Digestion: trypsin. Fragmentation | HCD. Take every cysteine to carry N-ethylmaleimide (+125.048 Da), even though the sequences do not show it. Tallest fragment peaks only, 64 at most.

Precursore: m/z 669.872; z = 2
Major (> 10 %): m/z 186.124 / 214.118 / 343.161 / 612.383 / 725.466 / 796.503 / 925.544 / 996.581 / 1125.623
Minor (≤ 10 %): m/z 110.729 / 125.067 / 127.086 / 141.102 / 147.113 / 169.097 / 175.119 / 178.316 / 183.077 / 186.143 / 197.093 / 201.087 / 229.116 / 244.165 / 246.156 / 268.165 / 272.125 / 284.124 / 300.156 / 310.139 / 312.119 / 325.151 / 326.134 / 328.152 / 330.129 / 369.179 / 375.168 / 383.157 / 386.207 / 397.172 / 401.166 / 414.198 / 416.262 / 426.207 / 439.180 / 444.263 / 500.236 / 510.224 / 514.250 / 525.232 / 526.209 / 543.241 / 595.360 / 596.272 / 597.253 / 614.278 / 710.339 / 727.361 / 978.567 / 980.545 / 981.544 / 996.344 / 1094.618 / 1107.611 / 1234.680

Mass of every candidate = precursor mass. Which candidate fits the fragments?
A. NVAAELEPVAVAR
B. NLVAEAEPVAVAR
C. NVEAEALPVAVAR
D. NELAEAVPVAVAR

C, sequence NVEAEALPVAVAR. b and y ions with a match: 7 for A, 5 for B, 15 for C and 5 for D.

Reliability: 0.99
Peaks accounted for:
175.119,y1
183.077,internal EA-H2O
186.124,a2
197.093,b2-NH3
201.087,internal EA
214.118,b2
229.116,internal VE
246.156,y2
268.165,internal PVA
272.125,internal AEA
300.156,internal VEA
312.119,internal EAE-H2O
325.151,b3-H2O
326.134,b3-NH3
330.129,internal EAE
343.161,b3
397.172,b4-NH3
401.166,internal EAEA
414.198,b4
416.262,y4
525.232,b5-H2O
526.209,b5-NH3
543.241,b5
595.360,y6-NH3
596.272,b6-H2O
597.253,b6-NH3
612.383,y6
614.278,b6
710.339,b7-NH3
725.466,y7
727.361,b7
796.503,y8
925.544,y9
978.567,y10-H2O
996.581,y10
1107.611,y11-H2O
1125.623,y11